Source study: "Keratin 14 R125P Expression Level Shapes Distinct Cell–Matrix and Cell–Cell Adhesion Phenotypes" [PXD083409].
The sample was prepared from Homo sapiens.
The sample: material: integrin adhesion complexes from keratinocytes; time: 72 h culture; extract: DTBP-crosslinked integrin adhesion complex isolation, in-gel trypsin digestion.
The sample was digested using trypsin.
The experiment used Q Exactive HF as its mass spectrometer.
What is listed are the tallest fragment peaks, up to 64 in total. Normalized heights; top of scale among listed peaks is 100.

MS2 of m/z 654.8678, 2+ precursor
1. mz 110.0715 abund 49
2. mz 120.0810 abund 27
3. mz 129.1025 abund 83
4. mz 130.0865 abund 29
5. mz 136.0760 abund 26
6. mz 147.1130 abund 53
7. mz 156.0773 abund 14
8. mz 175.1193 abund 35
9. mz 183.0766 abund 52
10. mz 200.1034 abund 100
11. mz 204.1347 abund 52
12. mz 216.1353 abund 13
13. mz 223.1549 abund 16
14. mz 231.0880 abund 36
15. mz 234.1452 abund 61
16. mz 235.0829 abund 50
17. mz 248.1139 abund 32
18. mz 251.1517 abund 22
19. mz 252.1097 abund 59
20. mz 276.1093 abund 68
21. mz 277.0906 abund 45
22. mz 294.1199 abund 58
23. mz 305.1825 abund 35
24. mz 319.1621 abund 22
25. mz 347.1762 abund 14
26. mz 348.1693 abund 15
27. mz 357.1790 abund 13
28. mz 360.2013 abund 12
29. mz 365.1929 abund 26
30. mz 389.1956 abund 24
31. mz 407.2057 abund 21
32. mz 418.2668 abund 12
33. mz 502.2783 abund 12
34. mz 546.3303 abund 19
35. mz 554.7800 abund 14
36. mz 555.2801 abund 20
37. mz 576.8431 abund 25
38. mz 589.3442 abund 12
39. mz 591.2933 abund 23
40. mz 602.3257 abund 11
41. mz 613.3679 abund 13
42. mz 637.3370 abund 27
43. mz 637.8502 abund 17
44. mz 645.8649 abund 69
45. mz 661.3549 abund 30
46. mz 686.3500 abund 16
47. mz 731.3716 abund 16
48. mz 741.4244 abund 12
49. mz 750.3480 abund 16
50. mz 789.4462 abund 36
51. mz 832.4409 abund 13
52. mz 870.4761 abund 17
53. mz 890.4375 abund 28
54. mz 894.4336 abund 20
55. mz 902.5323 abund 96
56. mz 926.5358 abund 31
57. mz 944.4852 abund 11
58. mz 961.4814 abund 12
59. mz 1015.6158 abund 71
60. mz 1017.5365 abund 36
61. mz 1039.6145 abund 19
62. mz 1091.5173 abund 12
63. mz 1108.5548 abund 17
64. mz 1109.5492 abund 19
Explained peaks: 902.5323 [y8], 129.1025 [y1-18], 1015.6158 [y9], 645.8649 [parent-18^2], 276.1093 [b2-18], 234.1452 [y2], 294.1199 [b2], 147.1130 [y1], 110.0715 [immonium H], 277.0906 [b2-17], 789.4462 [y7], 305.1825 [y3], 661.3549 [y6], 130.0865 [y1-17], 576.8431 [y10^2], 389.1956 [b3-18], 251.1517 [int HI], 407.2057 [b3], 546.3303 [y5], 223.1549 [int HI-28], 357.1790 [int DQL], 216.1353 [y2-18], 418.2668 [y4], 502.2783 [b4-18]
Candidates, best first: {"(ac)-NHIIKDQLASK": "85%"}
Modifications: acetylation on the N-terminus; Chemical formula: C57H97N17O18; Monoisotopic mass: 1307.7197 Da; Explained intensity: 49%; Bond coverage: 10 of 10; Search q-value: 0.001; Measured neutral mass: 1307.721 Da; Order not shown by the fragments: none